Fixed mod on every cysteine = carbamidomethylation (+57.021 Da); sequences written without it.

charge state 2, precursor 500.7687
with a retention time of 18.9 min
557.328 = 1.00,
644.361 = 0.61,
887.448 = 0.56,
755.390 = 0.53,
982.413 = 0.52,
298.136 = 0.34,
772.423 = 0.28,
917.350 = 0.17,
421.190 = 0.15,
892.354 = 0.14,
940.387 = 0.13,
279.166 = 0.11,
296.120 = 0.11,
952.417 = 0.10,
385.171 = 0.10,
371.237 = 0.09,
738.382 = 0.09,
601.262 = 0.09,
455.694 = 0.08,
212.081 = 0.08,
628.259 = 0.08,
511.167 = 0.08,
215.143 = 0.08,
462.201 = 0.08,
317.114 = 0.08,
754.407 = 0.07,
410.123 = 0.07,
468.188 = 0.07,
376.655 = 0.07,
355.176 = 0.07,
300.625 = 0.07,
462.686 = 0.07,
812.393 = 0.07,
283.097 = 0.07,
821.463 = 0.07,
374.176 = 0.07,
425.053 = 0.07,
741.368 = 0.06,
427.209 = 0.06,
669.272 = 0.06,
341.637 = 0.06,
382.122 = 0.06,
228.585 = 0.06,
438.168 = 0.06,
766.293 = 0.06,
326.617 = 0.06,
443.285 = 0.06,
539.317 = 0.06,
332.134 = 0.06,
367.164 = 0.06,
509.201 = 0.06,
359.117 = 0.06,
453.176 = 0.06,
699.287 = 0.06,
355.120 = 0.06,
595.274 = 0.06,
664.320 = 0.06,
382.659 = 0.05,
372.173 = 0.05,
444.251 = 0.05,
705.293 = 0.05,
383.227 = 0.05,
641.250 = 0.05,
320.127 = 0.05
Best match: LDQSPAEIK
Estimated confidence: 99%
Modified residues: none; Matched intensity: 42%; Backbone bonds with an ion: 4 of 8; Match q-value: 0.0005; Neutral mass: 999.523 Da; Stretches of unproven order: P5-K9
Interpreted peaks: {"557.33": "y5", "279.17": "y5^2", "644.36": "y6", "772.42": "y7", "887.45": "y8", "539.32": "y5-H2O", "754.41": "y7-H2O", "755.39": "y7-NH3", "595.27": "b6-NH3", "385.17": "internal-SPAE"}

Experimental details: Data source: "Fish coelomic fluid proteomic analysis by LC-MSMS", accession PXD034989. Protein cleavage by trypsin. The instrument was timsTOF Pro.